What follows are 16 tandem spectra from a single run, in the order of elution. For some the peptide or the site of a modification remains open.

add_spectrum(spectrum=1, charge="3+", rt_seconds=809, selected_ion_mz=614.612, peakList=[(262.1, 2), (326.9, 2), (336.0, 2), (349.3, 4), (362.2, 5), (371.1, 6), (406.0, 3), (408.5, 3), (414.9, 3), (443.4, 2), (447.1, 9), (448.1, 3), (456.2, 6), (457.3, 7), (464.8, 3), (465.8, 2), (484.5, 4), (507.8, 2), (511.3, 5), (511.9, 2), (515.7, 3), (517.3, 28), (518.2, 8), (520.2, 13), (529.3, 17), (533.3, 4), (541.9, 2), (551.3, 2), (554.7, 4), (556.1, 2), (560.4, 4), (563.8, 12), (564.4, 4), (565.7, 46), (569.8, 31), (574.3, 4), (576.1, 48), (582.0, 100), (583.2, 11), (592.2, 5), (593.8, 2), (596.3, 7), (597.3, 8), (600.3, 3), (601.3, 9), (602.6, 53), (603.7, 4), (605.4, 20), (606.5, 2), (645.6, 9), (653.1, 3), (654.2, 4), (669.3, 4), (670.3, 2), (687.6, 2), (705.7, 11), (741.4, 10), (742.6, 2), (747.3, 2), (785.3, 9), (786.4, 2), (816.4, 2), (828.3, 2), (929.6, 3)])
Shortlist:
#1 [TMT6plex]-HDTSAST[Phospho]QSTPASSR [0.60]
#2 [TMT6plex]-HDTSASTQS[Phospho]TPASSR [0.25]
#3 [TMT6plex]-HDTSASTQST[Phospho]PASSR [0.10]
Localization is not certain.
Peak assignments under the best match: y2+ 262.1; y3+ 349.3; b7-H3PO4++ 456.2; y9++ 507.8; y5+ 517.3; y5+ iso1 518.2; b8-H3PO4++ 520.2; b9-H3PO4++ 563.8; prec-H3PO4+++ 582.0; y6-NH3+ 601.3; b5+ 741.4; b5+ iso1 742.6; b14-H3PO4++ 785.3; b6+ 828.3

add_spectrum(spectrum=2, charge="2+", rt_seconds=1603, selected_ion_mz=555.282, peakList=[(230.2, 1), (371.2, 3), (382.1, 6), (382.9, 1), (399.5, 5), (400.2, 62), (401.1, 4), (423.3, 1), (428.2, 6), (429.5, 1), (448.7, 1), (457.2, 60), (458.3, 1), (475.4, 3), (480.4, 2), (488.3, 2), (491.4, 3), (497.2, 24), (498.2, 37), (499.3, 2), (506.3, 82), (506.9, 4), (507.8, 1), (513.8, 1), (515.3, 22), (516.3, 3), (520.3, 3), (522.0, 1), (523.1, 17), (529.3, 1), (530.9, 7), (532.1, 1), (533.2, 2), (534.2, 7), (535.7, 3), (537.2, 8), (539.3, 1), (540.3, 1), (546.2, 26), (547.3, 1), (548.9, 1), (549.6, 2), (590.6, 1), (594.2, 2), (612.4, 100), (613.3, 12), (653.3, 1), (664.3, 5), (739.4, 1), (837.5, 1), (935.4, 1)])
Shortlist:
#1 [TMT6plex]-ST[Phospho]PSGPVR [0.80]
#2 [TMT6plex]-S[Phospho]TPSGPVR [0.15]
Localization is not certain.
Peak assignments under the best match: y3+ 371.2; b2-H3PO4+ 400.2; b2-H3PO4+ iso1 401.1; y4+ 428.2; b3-H3PO4+ 497.2; b2+ 498.2; b2+ iso1 499.3; prec-H3PO4++ 506.3; y5+ 515.3; y5+ iso1 516.3; prec-H2O++ 546.2; y6-H2O+ 594.2; y6+ 612.4; y6+ iso1 613.3; b4-H2O+ 664.3; b7-H3PO4+ 837.5

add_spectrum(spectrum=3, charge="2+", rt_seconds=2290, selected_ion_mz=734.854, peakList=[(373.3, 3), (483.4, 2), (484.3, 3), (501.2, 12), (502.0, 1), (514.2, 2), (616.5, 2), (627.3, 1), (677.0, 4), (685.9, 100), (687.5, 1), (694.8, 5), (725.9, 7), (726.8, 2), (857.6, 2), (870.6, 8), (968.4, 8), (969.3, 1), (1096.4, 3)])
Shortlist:
#1 [TMT6plex]-SQS[Phospho]LQDQPTR [0.55]
#2 [TMT6plex]-S[Phospho]QSLQDQPTR [0.45]
Localization is not certain.
Peak assignments under the best match: y3+ 373.3; y4-NH3+ 484.3; y4+ 501.2; b3-H3PO4+ 514.2; b4-H3PO4+ 627.3; prec-H3PO4++ 685.9; prec-H2O++ 725.9; y7+ 857.6; b6-H3PO4+ 870.6; b6+ 968.4; b6+ iso1 969.3; b7+ 1096.4

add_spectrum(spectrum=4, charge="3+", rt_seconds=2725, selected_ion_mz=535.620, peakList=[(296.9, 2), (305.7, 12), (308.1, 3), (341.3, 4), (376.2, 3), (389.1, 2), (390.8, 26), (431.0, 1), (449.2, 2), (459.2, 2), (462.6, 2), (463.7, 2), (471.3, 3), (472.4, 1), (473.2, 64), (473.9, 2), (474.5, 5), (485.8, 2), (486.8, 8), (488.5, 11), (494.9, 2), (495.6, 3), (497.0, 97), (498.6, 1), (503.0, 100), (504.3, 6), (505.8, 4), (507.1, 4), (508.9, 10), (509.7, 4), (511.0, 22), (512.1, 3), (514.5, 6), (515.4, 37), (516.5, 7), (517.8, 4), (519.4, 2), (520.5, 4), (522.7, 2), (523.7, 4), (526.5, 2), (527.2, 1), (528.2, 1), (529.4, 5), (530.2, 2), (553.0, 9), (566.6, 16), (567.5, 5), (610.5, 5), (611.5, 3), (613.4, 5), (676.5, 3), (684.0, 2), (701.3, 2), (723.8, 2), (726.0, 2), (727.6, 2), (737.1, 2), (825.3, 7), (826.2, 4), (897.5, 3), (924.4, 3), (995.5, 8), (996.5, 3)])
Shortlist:
#1 [TMT6plex]-T[Phospho]TTPDVAHPK[TMT6plex] [0.40]
#2 [TMT6plex]-TTT[Phospho]PDVAHPK[TMT6plex] [0.35]
#3 [TMT6plex]-TT[Phospho]TPDVAHPK[TMT6plex] [0.20]
Localization is not certain.
Peak assignments under the best match: y3++ 305.7; y1+ 376.2; y5++ 390.8; y2+ 473.2; y7++ 497.0; prec-H3PO4+++ 503.0; b3-H3PO4+ 515.4; b3-H3PO4+ iso1 516.5; b8-H3PO4++ 517.8; b9-H3PO4++ or b8++ 566.6; y3+ 610.5; y3+ iso1 611.5; b3+ 613.4; b5+ 825.3; b5+ iso1 826.2; b7-H3PO4+ 897.5; b6+ 924.4; b7+ 995.5; b7+ iso1 996.5

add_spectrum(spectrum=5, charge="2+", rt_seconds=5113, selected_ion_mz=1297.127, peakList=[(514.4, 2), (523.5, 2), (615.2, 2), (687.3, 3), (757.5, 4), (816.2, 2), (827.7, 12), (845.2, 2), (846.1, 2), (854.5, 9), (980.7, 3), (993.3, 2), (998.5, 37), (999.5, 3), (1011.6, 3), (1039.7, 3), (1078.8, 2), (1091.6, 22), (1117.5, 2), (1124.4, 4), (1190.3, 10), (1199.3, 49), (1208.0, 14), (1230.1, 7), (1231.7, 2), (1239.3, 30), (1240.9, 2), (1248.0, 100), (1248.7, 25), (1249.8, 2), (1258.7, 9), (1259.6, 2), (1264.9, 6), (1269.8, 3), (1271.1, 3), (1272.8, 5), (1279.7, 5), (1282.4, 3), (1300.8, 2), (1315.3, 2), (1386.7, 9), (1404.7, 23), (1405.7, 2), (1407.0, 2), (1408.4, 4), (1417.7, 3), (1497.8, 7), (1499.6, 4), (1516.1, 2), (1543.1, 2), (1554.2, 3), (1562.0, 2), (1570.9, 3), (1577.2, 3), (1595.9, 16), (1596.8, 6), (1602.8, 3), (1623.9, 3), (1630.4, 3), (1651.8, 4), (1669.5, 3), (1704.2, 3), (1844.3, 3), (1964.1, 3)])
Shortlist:
#1 [TMT6plex]-GNK[TMT6plex]S[Phospho]PS[Phospho]PPPDGSPAATPEIR [0.85]
#2 [TMT6plex]-GNK[TMT6plex]S[Phospho]PSPPPDGS[Phospho]PAATPEIR [0.05]
Localization is not certain.
Mods: a TMT 6/10/11-plex tag on the N-terminus, a TMT 6/10/11-plex tag on K3, phosphorylation on S4 and phosphorylation on S6
Peak assignments under the best match: y4+ 514.4; y5+ 615.2; y7+ 757.5; y8+ 854.5; y10-H2O+ 980.7; y10+ 998.5; y10+ iso1 999.5; b6-H3PO4+ 1091.6; prec-H3PO4++ 1248.0; a7+ 1258.7; y14-H2O+ 1386.7; y14+ 1404.7; y14+ iso1 1405.7; b10-H3PO4+ 1497.8; y16-H3PO4+ 1570.9; y16-NH3+ 1651.8

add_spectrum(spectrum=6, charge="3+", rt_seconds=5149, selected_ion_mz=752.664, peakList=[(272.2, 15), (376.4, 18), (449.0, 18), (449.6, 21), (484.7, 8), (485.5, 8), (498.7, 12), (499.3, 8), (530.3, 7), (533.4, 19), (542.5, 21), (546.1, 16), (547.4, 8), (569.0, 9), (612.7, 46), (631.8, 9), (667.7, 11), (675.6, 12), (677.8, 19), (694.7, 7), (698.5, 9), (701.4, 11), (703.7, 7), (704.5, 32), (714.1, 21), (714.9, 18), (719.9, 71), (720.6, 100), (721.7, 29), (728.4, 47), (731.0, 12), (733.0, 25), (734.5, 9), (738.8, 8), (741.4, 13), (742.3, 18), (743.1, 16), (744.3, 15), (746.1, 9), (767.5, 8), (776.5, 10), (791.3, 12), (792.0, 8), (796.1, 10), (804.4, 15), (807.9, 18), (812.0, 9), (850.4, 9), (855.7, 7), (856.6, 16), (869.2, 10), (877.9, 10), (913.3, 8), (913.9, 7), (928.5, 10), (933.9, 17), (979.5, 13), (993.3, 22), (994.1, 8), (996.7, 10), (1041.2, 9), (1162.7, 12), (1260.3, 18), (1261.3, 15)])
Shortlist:
#1 [TMT6plex]-LQHSMAVSAS[Phospho]MEEGGC[Carbamidomethyl]PR [0.65]
#2 [TMT6plex]-LQHSMAVS[Phospho]ASMEEGGC[Carbamidomethyl]PR [0.35]
Localization is not certain.
Peak assignments under the best match: y2+ 272.2; b8++ 542.5; y5+ 546.1; b9-H2O++ 569.0; b10-H3PO4++ 612.7; b11-H3PO4++ 677.8; prec-H3PO4+++ 719.9; b12-H3PO4++ 742.3; b12++ 791.3; y7+ 804.4; b13++ 855.7; b15++ 913.3; b7-NH3+ 979.5; b16++ 993.3; b7+ 996.7; y11+ 1260.3; y11+ iso1 1261.3

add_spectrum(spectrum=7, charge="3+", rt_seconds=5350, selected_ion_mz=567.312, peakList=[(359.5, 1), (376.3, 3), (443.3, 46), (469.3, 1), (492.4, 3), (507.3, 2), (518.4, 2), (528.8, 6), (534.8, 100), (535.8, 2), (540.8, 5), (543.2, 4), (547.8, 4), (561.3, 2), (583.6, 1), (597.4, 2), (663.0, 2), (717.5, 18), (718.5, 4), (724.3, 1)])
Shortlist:
#1 [TMT6plex]-STERLS[Phospho]PLMK[TMT6plex] [0.75]
#2 [TMT6plex]-S[Phospho]TERLSPLMK[TMT6plex] [0.10]
#3 [TMT6plex]-ST[Phospho]ERLSPLMK[TMT6plex] [0.05]
Localization is not certain.
Peak assignments under the best match: y1+ 376.3; y2+ 507.3; prec-H3PO4+++ 534.8; b7++ 540.8; b9++ 663.0; y4+ 717.5; y4+ iso1 718.5

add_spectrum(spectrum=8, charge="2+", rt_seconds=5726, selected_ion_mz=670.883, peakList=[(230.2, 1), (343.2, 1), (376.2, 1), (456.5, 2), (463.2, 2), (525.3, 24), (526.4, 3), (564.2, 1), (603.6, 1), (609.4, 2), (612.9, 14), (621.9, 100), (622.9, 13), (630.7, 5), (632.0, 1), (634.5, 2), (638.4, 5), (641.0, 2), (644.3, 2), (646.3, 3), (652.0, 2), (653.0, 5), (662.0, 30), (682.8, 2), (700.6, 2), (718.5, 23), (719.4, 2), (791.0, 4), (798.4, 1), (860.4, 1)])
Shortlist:
#1 [TMT6plex]-LLS[Phospho]PGTSK[TMT6plex] [0.99]
Mods: a TMT 6/10/11-plex tag on the N-terminus, phosphorylation on S3 and a TMT 6/10/11-plex tag on K8
Peak assignments: b2+ 456.5; y2+ 463.2; b3-H3PO4+ 525.3; b3-H3PO4+ iso1 526.4; prec-H3PO4++ 621.9; prec-H2O++ 662.0; y5+ 718.5; y5+ iso1 719.4

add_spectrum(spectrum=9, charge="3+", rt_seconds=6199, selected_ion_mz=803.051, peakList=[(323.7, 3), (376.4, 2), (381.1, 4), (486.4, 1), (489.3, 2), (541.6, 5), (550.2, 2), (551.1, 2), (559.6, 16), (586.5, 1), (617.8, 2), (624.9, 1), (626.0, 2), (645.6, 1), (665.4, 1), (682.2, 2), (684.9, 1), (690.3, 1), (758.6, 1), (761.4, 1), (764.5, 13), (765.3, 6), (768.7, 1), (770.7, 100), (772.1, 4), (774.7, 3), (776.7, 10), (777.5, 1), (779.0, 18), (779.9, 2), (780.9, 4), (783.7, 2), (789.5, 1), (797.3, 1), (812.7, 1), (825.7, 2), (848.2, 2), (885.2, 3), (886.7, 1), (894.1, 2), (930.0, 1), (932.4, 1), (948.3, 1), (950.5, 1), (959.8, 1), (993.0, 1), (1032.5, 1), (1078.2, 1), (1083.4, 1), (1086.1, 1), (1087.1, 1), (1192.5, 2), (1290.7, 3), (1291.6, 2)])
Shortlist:
#1 [TMT6plex]-QNS[Phospho]LEYMDQNDDRLK[TMT6plex] [0.95]
Mods: a TMT 6/10/11-plex tag on the N-terminus, phosphorylation on S3 and a TMT 6/10/11-plex tag on K15
Peak assignments: y1+ 376.4; y4++ 381.1; y7++ 559.6; y9++ 682.2; prec-H3PO4+++ 770.7; y12++ 885.2; b8+ 1290.7; b8+ iso1 1291.6

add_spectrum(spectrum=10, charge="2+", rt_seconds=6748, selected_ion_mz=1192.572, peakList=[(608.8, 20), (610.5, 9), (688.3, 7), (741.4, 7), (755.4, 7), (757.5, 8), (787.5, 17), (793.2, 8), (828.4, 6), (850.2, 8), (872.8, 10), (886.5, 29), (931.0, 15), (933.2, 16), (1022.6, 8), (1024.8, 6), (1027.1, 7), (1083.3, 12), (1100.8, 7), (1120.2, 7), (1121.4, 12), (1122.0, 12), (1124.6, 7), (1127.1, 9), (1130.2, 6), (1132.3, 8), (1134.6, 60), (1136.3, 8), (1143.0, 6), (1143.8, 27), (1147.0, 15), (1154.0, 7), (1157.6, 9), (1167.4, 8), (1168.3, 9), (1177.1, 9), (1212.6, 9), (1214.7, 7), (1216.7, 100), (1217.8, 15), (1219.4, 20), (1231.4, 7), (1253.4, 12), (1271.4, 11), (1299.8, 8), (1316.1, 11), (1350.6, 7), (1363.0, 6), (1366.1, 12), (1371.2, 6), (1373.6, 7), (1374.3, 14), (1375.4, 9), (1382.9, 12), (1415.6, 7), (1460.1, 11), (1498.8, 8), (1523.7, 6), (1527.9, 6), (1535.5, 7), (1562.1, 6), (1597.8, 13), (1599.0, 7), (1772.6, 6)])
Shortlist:
#1 [Acetyl]-SSDTSPAVVTT[Phospho]PPPPSMPHK[TMT6plex] [0.95]
Mods: acetylation on the N-terminus, phosphorylation on T11 and a TMT 6/10/11-plex tag on K20
Peak assignments: y3+ 610.5; b7+ 688.3; y4+ 741.4; b8+ 787.5; y5+ 828.4; b9+ 886.5; y15++ 933.2; y7+ 1022.6; y17++ 1027.1; prec-H3PO4++ 1143.8; y9+ 1216.7; y9+ iso1 1217.8; y10-H3PO4+ 1299.8; y11+ 1498.8; y12+ 1597.8

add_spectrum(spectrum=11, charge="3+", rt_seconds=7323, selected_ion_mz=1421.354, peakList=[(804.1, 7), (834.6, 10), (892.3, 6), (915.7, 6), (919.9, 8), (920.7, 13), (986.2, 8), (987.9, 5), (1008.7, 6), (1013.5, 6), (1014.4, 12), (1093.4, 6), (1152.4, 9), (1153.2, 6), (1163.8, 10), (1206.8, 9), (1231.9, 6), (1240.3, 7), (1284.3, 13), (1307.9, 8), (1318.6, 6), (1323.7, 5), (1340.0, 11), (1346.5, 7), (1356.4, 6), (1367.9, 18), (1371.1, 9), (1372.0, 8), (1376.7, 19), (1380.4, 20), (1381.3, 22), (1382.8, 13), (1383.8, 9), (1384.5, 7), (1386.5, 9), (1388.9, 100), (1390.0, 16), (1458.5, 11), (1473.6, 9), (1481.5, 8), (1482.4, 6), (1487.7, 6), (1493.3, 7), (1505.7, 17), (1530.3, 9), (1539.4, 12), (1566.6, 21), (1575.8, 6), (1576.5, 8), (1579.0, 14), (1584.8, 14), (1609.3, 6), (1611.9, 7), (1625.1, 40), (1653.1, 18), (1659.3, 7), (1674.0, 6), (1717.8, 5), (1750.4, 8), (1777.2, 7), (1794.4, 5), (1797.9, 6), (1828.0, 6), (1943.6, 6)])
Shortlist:
#1 [TMT6plex]-TVSETPAVPPVS[Phospho]EDEDDDDDATPPPVIAPRPEHTK[TMT6plex] [0.45]
#2 [TMT6plex]-TVSET[Phospho]PAVPPVSEDEDDDDDATPPPVIAPRPEHTK[TMT6plex] [0.25]
#3 [TMT6plex]-TVS[Phospho]ETPAVPPVSEDEDDDDDATPPPVIAPRPEHTK[TMT6plex] [0.10]
#4 [TMT6plex]-T[Phospho]VSETPAVPPVSEDEDDDDDATPPPVIAPRPEHTK[TMT6plex] [0.05]
Localization is not certain.
Peak assignments under the best match: y13++ 834.6; y15++ 920.7; b8+ 1014.4; y10+ or b12-H3PO4+ 1376.7; prec-H3PO4+++ 1388.9; y11+ 1473.6; b26++ 1493.3; b13-H3PO4+ 1505.7; b29-H3PO4++ 1584.8

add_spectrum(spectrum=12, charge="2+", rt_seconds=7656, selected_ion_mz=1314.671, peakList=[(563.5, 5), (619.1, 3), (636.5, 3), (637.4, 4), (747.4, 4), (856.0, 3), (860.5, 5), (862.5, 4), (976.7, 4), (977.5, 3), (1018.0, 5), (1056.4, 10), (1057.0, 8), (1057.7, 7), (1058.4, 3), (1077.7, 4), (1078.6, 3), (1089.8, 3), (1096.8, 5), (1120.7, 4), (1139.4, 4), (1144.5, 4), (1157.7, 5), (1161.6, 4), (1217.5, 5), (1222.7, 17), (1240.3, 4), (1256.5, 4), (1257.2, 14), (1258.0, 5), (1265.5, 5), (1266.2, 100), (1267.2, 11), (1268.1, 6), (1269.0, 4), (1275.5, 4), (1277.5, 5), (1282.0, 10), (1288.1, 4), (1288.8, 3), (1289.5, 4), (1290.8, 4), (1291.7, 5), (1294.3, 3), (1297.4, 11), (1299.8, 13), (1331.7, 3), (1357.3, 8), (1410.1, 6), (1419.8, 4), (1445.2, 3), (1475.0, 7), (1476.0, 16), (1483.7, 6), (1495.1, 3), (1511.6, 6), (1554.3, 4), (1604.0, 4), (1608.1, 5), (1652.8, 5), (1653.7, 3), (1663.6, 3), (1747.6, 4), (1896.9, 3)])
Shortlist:
#1 [TMT6plex]-SAFTPATATGSSPS[Phospho]PVLGQGEK[TMT6plex] [0.60]
#2 [TMT6plex]-SAFTPATATGSS[Phospho]PSPVLGQGEK[TMT6plex] [0.20]
Localization is not certain.
Peak assignments under the best match: b4+ 636.5; y5+ 747.4; y6+ 860.5; y15++ 862.5; y8+ 1056.4; b9+ 1077.7; b9+ iso1 1078.6; y10-H3PO4+ 1222.7; b12-H2O+ 1290.8; y14+ 1652.8; y14+ iso1 1653.7

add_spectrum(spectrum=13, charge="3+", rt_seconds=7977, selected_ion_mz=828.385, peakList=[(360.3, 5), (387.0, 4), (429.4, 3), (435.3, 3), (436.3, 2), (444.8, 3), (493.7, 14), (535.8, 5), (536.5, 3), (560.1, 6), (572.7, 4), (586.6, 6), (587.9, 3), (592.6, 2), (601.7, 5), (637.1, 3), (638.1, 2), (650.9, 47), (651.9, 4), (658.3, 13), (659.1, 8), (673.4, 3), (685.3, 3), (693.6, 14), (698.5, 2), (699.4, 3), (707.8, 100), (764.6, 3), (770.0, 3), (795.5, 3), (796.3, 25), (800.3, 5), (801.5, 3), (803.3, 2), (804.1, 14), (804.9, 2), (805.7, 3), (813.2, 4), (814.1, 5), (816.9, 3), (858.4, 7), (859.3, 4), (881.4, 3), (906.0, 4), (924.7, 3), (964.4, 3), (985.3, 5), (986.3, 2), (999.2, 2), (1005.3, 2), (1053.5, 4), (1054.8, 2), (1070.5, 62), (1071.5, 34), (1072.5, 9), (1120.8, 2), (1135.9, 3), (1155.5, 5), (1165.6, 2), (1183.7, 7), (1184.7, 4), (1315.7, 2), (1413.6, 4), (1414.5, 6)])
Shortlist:
#1 [TMT6plex]-RDSS[Phospho]DDWEIPDGQITVGQR [0.60]
#2 [TMT6plex]-RDS[Phospho]SDDWEIPDGQITVGQR [0.35]
Localization is not certain.
Peak assignments under the best match: y3+ 360.3; b6++ 493.7; y10++ 535.8; b8-H3PO4++ 601.7; b8++ 650.9; b9-H3PO4++ 658.3; y6+ 673.4; b9++ 707.8; b11-H3PO4++ 764.6; b11-H2O++ 804.1; y8+ 858.4; y8+ iso1 859.3; b13++ 906.0; b6+ 985.3; b6+ iso1 986.3; y10+ 1070.5; y10+ iso1 1071.5; y11+ 1183.7; y11+ iso1 1184.7; b9-H3PO4+ 1315.7; b9+ 1413.6

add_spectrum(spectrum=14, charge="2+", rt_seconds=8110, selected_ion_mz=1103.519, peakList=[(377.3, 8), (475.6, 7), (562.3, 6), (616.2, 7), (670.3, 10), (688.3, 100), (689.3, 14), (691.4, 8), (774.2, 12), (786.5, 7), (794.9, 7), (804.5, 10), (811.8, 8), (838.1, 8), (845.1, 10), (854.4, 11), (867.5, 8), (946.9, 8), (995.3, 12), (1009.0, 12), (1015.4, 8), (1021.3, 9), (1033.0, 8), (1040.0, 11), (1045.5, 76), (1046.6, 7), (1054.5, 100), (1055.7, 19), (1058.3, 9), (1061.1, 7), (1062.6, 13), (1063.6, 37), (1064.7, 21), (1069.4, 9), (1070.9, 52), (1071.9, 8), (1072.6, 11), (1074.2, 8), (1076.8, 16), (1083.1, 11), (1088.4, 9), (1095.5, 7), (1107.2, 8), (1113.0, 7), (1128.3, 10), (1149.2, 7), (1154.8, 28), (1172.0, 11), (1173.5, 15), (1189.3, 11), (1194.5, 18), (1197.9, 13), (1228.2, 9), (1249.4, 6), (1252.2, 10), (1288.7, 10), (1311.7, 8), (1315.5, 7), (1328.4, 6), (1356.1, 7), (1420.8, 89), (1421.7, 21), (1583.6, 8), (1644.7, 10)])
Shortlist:
#1 [TMT6plex]-GAC[Carbamidomethyl]ST[Phospho]PEMPQFESVK[TMT6plex] [0.55]
#2 [TMT6plex]-GAC[Carbamidomethyl]S[Phospho]TPEMPQFESVK[TMT6plex] [0.45]
Localization is not certain.
Peak assignments under the best match: y2+ 475.6; y3+ 562.3; b5-H3PO4+ 688.3; b5-H3PO4+ iso1 689.3; y4+ 691.4; b5+ 786.5; y12++ 845.1; b8-H3PO4+ 1045.5; prec-H3PO4++ 1054.5; y7+ 1063.6; y7+ iso1 1064.7; y8+ 1194.5; y10+ 1420.8; y10+ iso1 1421.7; y11-H2O+ 1583.6; b12+ 1644.7

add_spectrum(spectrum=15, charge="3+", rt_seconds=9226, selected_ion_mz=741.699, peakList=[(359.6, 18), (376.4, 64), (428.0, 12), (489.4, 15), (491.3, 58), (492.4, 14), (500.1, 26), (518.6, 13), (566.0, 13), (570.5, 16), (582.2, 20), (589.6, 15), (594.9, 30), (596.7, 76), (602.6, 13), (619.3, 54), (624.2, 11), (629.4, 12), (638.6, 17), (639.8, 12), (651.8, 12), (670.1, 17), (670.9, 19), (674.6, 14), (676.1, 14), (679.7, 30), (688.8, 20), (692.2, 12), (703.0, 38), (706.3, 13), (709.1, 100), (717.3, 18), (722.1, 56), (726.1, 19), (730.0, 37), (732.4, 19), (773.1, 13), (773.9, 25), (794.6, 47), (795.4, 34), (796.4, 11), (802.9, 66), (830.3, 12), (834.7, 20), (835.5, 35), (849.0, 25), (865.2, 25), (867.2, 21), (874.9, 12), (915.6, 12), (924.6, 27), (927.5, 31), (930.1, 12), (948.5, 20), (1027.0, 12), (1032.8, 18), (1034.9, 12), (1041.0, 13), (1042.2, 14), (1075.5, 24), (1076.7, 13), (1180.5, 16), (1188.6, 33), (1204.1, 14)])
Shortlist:
#1 [TMT6plex]-ALSDSY[Phospho]ELSTDLQDK[TMT6plex] [0.65]
#2 [TMT6plex]-ALSDS[Phospho]YELSTDLQDK[TMT6plex] [0.15]
#3 [TMT6plex]-ALS[Phospho]DSYELSTDLQDK[TMT6plex] [0.15]
Localization is not certain.
Peak assignments under the best match: y1+ 376.4; y2+ 491.3; y2+ iso1 492.4; y7++ 518.6; b8++ 594.9; y3+ 619.3; b9-H2O++ 629.4; b9++ 638.6; b10++ 688.8; y4+ 732.4; b12++ 802.9; b13++ 867.2; b14-H2O++ 915.6; b14++ 924.6; y6+ 948.5; b7+ 1075.5; b7+ iso1 1076.7; b8+ 1188.6

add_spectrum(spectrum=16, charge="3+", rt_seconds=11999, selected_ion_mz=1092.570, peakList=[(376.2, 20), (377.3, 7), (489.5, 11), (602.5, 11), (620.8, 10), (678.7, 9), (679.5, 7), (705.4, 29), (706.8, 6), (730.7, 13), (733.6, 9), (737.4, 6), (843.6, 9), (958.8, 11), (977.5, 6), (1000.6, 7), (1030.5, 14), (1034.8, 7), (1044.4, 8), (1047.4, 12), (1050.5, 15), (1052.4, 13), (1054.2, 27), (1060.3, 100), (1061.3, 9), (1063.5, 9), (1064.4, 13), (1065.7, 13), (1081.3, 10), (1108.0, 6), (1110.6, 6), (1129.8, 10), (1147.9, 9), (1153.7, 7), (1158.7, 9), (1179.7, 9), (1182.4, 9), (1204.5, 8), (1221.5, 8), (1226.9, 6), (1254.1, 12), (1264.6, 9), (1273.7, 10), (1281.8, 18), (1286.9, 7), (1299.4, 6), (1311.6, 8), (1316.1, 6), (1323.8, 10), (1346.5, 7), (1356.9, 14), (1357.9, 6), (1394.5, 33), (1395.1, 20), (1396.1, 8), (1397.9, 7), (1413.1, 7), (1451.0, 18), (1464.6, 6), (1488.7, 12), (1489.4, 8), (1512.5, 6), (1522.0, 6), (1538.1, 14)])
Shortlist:
#1 [TMT6plex]-APPPLPPVYSMETET[Phospho]PTAEDIQLLK[TMT6plex] [0.40]
#2 [TMT6plex]-APPPLPPVY[Phospho]SMETETPTAEDIQLLK[TMT6plex] [0.20]
#3 [TMT6plex]-APPPLPPVYS[Phospho]METETPTAEDIQLLK[TMT6plex] [0.20]
#4 [TMT6plex]-APPPLPPVYSMET[Phospho]ETPTAEDIQLLK[TMT6plex] [0.10]
Localization is not certain.
Peak assignments under the best match: y1+ 376.2; y1+ iso1 377.3; y2+ 489.5; y3+ 602.5; b5+ 705.4; y4+ 730.7; y5+ 843.6; y6+ 958.8; prec-H3PO4+++ 1060.3; b19-H3PO4++ 1110.6; y8+ 1158.7; b21++ 1273.7; y10+ 1356.9; y10+ iso1 1357.9; b23++ 1394.5; b24++ 1451.0; y24++ 1488.7; y11+ 1538.1

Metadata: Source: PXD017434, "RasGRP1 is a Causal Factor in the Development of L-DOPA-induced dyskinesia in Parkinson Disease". Organism(s): Mus musculus. Experimental condition: material: striatum; treatment: L-DOPA; extract: phosphopeptide enrichment (Fe-NTA). enzyme=trypsin. These are CID spectra acquired on Orbitrap Fusion. MS2 resolution: low (0.5 m/z tolerance).